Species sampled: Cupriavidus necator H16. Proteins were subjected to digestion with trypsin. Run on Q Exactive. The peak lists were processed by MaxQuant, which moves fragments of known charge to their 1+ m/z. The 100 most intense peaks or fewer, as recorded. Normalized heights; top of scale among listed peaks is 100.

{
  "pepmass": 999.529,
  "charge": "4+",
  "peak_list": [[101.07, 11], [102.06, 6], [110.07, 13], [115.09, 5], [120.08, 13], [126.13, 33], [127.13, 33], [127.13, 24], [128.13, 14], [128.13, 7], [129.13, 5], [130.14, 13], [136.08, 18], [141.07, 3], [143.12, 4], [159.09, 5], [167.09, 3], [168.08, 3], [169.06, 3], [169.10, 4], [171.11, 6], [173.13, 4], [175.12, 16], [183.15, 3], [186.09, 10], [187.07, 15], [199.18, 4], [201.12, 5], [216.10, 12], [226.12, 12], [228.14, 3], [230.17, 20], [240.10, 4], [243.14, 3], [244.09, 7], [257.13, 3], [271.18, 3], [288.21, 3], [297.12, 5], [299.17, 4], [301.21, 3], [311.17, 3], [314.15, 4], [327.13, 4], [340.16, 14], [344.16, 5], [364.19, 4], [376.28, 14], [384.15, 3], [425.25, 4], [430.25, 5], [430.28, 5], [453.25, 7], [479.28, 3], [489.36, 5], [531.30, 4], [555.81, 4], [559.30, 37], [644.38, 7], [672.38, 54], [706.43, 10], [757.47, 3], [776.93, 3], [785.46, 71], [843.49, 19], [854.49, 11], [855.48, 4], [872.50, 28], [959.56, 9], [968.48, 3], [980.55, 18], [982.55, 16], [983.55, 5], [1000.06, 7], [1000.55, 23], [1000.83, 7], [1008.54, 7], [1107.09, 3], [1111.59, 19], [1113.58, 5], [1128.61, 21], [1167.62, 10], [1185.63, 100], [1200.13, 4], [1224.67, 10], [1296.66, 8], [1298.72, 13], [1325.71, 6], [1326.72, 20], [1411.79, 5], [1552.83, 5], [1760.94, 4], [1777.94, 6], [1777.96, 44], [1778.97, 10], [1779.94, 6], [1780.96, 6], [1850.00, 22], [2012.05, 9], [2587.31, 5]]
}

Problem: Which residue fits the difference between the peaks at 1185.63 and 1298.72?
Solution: It works out to 113.09, which fits leucine or isoleucine (L/I) (residue mass 113.08).

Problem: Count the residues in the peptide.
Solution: Its length is 34 residues.

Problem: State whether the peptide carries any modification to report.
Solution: Yes, the peptide bears a TMT 6/10/11-plex tag on the N-terminus.

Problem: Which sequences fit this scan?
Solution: [TMT6plex]-AEEILSQQGLIGEGESLYAPQNITLMHHLYAALR (99%)

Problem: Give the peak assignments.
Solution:
  101.07 Q immonium
  102.06 E immonium
  110.07 H immonium
  126.13 reporter
  127.13 reporter
  127.13 reporter
  128.13 reporter
  128.13 reporter
  129.13 reporter
  130.14 reporter
  136.08 Y immonium
  143.12 internal GL-CO
  169.06 internal GE-H2O
  169.10 internal AP
  171.11 internal GL
  173.13 internal LS-CO
  175.12 y1
  186.09 internal QG
  187.07 internal GE
  201.12 internal LS
  216.10 internal SQ
  226.12 internal PQ
  228.14 internal NI
  230.17 intact tag
  243.14 internal EI
  244.09 internal GEG
  257.13 internal QQ
  271.18 y2-NH3
  288.21 y2
  299.17 internal QGL
  301.21 b1
  314.15 internal QQG
  340.16 internal PQN
  344.16 internal SQQ
  364.19 internal SLY
  430.25 b2
  430.28 y4
  453.25 internal PQNI
  531.30 a3
  559.30 b3
  644.38 a4
  672.38 b4
  706.43 y6
  757.47 a5
  776.93 y13^2+
  785.46 b5
  843.49 y7
  854.49 b6-H2O
  872.50 b6
  980.55 y8
  982.55 b7-H2O
  983.55 b7-H2O iso1
  1111.59 y9
  1128.61 b8
  1167.62 b9-H2O
  1185.63 b9
  1224.67 y10
  1298.72 b10
  1325.71 y11
  1411.79 b11
  1552.83 y13
  1760.94 y15-NH3
  1777.96 y15
  1778.97 y15 iso1
  2012.05 y17

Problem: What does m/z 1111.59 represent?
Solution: Ion: y9. m/z: 1111.59. Corresponds to the last 9 residues (MHHLYAALR), charge 1+.

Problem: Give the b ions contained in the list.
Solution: b1, b2, b3, b4, b5, b6, b8, b9, b10 and b11.

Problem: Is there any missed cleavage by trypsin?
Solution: There are none.

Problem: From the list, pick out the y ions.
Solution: y1, y2, y4, y6, y7, y8, y9, y10, y11, y13, y15 and y17.